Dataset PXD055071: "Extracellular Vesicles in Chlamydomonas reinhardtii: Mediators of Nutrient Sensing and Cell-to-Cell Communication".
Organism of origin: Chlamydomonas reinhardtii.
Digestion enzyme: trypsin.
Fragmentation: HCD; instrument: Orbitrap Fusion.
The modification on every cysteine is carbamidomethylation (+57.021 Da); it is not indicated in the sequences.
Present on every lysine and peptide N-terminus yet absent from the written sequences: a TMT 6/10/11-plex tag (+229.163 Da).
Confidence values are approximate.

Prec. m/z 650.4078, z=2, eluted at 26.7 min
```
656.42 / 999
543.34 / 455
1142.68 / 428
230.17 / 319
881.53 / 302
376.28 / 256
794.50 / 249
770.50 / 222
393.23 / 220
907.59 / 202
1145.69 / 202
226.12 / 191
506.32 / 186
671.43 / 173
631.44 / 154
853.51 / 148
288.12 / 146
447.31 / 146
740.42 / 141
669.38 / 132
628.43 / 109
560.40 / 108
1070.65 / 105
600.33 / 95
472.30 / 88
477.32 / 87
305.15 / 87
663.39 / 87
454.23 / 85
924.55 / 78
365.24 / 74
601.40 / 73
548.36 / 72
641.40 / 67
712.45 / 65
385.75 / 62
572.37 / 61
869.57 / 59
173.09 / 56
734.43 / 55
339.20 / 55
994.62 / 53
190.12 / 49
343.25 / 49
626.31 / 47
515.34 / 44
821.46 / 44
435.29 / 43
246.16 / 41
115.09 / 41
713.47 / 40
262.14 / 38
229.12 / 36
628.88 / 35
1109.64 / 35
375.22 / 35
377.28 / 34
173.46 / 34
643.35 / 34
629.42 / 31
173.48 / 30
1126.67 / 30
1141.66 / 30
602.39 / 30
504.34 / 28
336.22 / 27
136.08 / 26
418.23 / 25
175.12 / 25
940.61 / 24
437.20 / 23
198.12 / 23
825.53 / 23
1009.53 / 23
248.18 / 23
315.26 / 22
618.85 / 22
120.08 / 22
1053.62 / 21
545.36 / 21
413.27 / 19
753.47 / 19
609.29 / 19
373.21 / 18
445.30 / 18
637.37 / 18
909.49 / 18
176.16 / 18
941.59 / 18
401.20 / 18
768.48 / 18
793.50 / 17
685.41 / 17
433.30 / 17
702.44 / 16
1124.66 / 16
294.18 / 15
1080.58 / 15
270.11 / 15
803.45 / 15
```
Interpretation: YIYALAK
Certainty: 0.99
Could also be: nothing close
PTMs: only the fixed ones
Molecular formula: C58[13C]8H104N10[15N]2O14
Calculated mass: 1298.8004 Da
Mass error: +0.5 ppm
Intensity explained: 29%
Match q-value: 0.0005
Observed mass: 1298.801 Da
Fragment matches: 136.08 is Y immonium, 230.17 is intact tag, 365.24 is a1, 376.28 is y1, 393.23 is b1, 447.31 is y2, 506.32 is b2, 560.40 is y3, 631.44 is y4, 641.40 is p-18(2+), 669.38 is b3, 740.42 is b4, 794.50 is y5, 853.51 is b5, 907.59 is y6, 924.55 is b6